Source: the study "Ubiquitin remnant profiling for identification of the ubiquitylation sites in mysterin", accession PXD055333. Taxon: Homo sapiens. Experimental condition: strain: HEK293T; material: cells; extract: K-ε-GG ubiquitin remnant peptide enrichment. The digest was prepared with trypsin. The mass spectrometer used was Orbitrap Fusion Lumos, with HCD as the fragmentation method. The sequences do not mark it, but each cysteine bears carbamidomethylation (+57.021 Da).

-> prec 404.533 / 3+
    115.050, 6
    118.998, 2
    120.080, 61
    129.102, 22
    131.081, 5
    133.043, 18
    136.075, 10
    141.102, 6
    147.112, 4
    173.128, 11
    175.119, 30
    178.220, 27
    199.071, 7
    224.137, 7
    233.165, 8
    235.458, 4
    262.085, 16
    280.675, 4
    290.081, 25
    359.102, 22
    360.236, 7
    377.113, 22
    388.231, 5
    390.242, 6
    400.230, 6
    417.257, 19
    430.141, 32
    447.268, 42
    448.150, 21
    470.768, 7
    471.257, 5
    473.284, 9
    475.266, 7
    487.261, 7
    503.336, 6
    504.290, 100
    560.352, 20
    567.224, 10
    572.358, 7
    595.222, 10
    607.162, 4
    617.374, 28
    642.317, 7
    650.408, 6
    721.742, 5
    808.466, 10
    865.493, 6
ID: CESAFLSK(gg)R
Match confidence: very strong, 99%
Formula: C50H82N16O17S
Calculated monoisotopic mass: 1210.5765 Da
Protein match: Large ribosomal subunit protein eL24 (RPL24, P83731)
Taxon: Homo sapiens
Precursor neutral mass: 1210.577 Da
Order not fixed by the main ion series: C1-E2
Matched peaks: [(504.29, "y3"), (120.08, "immonium F"), (430.14, "b4-H2O"), (175.12, "y1"), (617.37, "y4"), (290.08, "b2"), (359.10, "b3-H2O"), (377.11, "b3"), (448.15, "b4"), (417.26, "y2"), (133.04, "a1"), (262.09, "a2"), (595.22, "b5"), (567.22, "a5"), (487.26, "y3-NH3"), (400.23, "y2-NH3")]